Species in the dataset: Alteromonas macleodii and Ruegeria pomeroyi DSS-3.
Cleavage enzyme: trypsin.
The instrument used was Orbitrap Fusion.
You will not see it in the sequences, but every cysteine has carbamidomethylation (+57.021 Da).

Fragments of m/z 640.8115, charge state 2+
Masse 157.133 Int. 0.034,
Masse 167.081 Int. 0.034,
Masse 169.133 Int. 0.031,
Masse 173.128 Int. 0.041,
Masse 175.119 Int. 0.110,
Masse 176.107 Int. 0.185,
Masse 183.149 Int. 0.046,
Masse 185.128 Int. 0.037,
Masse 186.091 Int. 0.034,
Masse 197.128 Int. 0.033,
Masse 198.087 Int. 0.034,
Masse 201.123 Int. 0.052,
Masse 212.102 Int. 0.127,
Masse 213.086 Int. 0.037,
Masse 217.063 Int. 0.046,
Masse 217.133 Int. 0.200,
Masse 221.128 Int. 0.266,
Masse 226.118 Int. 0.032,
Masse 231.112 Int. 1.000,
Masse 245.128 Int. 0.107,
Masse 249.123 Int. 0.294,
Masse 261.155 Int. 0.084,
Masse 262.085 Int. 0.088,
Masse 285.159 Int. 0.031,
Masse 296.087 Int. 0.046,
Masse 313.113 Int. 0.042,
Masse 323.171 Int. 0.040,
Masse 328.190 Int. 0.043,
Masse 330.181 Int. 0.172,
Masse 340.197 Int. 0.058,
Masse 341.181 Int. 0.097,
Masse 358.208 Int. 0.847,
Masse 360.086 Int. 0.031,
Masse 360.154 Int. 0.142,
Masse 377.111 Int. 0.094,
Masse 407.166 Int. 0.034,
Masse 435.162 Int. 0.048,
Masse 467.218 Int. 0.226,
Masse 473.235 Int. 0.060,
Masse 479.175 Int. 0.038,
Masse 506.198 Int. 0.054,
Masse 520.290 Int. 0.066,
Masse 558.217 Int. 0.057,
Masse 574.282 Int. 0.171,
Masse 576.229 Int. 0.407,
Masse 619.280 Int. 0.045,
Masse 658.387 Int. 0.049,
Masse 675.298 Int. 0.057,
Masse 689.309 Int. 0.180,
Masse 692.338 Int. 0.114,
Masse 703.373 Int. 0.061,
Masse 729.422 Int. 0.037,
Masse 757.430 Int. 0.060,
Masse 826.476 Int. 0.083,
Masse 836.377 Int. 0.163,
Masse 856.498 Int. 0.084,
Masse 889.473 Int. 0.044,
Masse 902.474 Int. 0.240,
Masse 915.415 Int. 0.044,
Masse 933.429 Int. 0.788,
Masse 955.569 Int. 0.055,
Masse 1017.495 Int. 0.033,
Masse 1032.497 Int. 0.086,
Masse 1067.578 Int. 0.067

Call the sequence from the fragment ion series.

The neutral mass is 1279.608 Da for the 2+ precursor at m/z 640.8115.

Starting from water plus a proton (19.018), the y series reads from the C-terminus:
y2 261.155: +242.137 = a gap that fits E + L/I, or K + N (order open)
y3 358.208: +97.053 = P
y4 473.235: +115.027 = D
y5 574.282: +101.047 = T
y6 689.309: +115.027 = D
y7 836.377: +147.068 = F
y8 933.429: +97.052 = P
y9 1032.497: +99.068 = V
Delta mass, final y ion to intact peptide (MH+): 248.12 = a gap that fits F + T (order open)

Sequence with mass gaps: [248.12 Da]VPFDTDP[242.137 Da].

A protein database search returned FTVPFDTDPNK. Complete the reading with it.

FT accounts for the 248.12 gap (calc. 248.116).
NK accounts for the 242.137 gap (calc. 242.138).
Total: 1279.608 Da calculated, 1279.608 Da from the precursor.

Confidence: 99%
Peak annotations: {"261.155": "y2", "358.208": "y3", "473.235": "y4", "574.282": "y5", "689.309": "y6", "836.377": "y7", "933.429": "y8", "467.218": "y8++", "1032.497": "y9", "249.123": "b2", "340.197": "y3-H2O", "341.181": "y3-NH3", "915.415": "y8-H2O", "231.112": "b2-H2O", "330.181": "b3-H2O", "221.128": "a2", "169.133": "internal VP-CO", "173.128": "internal TV-CO", "197.128": "internal VP", "201.123": "internal TV", "212.102": "internal PN", "213.086": "internal DP", "217.133": "internal PF-CO", "245.128": "internal PF", "360.154": "internal PFD", "479.175": "internal FDTD", "576.229": "internal PFDTD"}
Likely interfering peptide: M[Oxidation]NDPIGDMLTR, 2+, precursor 639.79. Ions: y1 175.119, b2 262.085, b3 377.111, y4 520.290, y6 692.338, y8 902.474, y9 1017.495